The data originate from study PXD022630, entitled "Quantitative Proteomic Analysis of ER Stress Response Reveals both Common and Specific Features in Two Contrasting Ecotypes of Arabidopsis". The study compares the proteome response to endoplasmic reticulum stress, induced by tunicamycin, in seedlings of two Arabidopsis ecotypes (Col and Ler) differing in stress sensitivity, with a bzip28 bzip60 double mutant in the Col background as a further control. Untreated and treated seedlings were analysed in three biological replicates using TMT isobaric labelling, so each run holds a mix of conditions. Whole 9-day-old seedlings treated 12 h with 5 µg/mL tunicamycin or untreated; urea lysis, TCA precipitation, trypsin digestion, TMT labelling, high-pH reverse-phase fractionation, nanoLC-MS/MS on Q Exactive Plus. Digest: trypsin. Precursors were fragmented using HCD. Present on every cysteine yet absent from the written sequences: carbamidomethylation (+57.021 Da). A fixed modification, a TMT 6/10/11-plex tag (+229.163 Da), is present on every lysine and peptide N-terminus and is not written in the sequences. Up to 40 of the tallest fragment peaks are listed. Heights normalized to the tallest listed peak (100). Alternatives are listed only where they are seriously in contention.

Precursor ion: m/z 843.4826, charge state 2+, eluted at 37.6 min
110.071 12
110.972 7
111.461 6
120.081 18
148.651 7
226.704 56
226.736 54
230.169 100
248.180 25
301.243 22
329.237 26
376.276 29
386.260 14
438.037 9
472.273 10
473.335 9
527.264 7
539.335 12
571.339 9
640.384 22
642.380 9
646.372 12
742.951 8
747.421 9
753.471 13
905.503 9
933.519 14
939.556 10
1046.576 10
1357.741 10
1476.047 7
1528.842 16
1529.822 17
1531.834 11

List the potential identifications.
VGPYTWITYK
Probability: 99%
Other possibilities: -

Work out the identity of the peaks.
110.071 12 n/a
110.972 7 n/a
111.461 6 n/a
120.081 18 n/a
148.651 7 n/a
226.704 56 n/a
226.736 54 n/a
230.169 100 tag ion
248.180 25 n/a
301.243 22 a1
329.237 26 b1
376.276 29 y1
386.260 14 b2
438.037 9 n/a
472.273 10 n/a
473.335 9 n/a
527.264 7 n/a
539.335 12 y2
571.339 9 n/a
640.384 22 y3
642.380 9 n/a
646.372 12 b4
742.951 8 n/a
747.421 9 b5
753.471 13 y4
905.503 9 a6
933.519 14 b6
939.556 10 y5
1046.576 10 b7
1357.741 10 y9
1476.047 7 n/a
1528.842 16 n/a
1529.822 17 n/a
1531.834 11 n/a

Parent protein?
Long chain acyl-CoA synthetase 2 (LACS2, Q9XIA9), residues 74 to 83 (other genes whose proteins hold it: 1).

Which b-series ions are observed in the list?
b1, b2, b4, b5, b6 and b7.

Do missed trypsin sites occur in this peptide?
There are none.